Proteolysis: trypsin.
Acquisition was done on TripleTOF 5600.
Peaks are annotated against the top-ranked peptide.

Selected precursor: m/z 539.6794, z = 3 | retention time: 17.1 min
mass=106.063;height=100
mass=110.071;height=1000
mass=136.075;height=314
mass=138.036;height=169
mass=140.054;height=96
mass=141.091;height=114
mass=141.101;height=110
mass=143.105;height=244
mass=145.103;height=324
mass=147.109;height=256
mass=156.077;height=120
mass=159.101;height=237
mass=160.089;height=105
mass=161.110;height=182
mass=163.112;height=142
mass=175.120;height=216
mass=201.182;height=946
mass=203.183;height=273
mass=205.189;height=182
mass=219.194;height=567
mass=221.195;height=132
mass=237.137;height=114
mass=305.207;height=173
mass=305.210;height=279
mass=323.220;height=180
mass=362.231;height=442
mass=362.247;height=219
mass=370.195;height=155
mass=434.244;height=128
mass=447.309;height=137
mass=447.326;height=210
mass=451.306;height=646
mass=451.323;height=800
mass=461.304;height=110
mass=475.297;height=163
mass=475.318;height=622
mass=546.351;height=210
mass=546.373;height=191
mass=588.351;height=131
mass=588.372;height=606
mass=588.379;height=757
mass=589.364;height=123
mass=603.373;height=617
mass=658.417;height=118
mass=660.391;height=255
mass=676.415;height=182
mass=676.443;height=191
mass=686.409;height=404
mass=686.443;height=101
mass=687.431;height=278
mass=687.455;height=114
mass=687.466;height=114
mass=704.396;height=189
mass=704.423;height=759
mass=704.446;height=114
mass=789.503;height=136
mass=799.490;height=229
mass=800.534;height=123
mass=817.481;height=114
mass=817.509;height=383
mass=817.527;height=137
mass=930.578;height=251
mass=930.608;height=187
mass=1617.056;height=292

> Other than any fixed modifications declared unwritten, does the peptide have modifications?
Yes, record an iTRAQ 8-plex tag on the N-terminus and an iTRAQ 8-plex tag on K10.

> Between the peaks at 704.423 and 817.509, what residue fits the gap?
Gap: 113.086 | Match: leucine or isoleucine (L/I) | Residue mass: 113.084

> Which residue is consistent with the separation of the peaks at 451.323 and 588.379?
The separation is 137.056, consistent with histidine (H) at residue mass 137.059.

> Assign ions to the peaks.
110.071 immonium H, 362.231 b1, 447.326 a2, 451.323 y1, 475.318 b2, 546.351 b3, 588.379 y2, 603.373 b4, 686.409 b5-H2O, 687.455 y3, 704.423 b5, 799.490 b6-H2O, 800.534 y4, 817.509 b6, 930.578 b7

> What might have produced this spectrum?
1. (+304.21)-GLAGTILVHK(+304.21)	99%

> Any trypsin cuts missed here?
None.

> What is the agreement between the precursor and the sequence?
The m/z should be 539.6818 in theory, so the error is -4.4 ppm.